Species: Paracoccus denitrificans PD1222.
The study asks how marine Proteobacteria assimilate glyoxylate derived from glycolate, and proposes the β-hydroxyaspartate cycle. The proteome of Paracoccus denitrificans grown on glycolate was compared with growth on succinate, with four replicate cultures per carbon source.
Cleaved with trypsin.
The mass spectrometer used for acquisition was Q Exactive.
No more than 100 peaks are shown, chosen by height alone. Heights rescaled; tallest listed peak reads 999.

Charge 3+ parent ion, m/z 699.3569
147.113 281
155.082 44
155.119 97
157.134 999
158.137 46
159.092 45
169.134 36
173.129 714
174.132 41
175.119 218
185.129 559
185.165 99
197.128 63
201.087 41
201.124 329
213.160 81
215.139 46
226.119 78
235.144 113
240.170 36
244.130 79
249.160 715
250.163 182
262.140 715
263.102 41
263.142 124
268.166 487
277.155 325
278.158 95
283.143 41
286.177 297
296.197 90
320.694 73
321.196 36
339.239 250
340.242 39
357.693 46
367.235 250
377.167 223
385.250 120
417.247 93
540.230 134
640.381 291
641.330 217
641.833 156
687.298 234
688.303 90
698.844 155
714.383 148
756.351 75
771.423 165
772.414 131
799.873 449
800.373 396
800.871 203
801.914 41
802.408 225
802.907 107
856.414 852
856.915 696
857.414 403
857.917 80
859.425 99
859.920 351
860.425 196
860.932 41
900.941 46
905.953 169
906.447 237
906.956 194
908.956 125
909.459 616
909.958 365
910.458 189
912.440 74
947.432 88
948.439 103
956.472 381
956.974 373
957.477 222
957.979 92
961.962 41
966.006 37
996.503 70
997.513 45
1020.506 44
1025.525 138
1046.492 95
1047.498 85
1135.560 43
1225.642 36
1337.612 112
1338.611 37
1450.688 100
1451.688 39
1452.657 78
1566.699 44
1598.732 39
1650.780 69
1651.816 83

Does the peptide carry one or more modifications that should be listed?
No, none to report.

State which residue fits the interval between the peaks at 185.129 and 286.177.
Observed difference: 101.048. Matching residue: threonine (T). Residue mass: 101.048.

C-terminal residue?
Lysine (K)

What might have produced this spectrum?
ALTVLSDDERPLVFYDDK - confident, 99%

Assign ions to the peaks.
147.113 [y1+], 262.140 [y2+], 377.167 [y3+], 540.230 [y4+], 687.298 [y5+], 996.503 [y8+], 641.330 [y10++], 756.351 [y12++], 1598.732 [y13+], 799.873 [y13++], 856.414 [y14++], 905.953 [y15++], 956.472 [y16++], 185.129 [b2+], 286.177 [b3+], 244.130 [y2-H2O+], 268.166 [b3-H2O+], 367.235 [b4-H2O+], 908.956 [b16-H2O++], 909.459 [b16-NH3++], 157.134 [a2+], 173.129 [internal TV-CO], 185.165 [internal VL-CO], 197.128 [internal LT-H2O], 201.124 [internal TV], 213.160 [internal VL], 215.139 [internal LT], 158.137 [a2+ iso1], 174.132 [internal TV-CO iso1], 263.142 [y2+ iso1], 641.833 [y10++ iso1], 688.303 [y5+ iso1], 800.373 [y13++ iso1], 800.871 [y13++ iso2], 856.915 [y14++ iso1], 857.414 [y14++ iso2], 857.917 [y14++ iso3], 906.447 [y15++ iso1], 906.956 [y15++ iso2], 909.958 [b16-NH3++ iso1], 910.458 [b16-NH3++ iso2], 956.974 [y16++ iso1], 957.477 [y16++ iso2], 957.979 [y16++ iso3], 997.513 [y8+ iso1]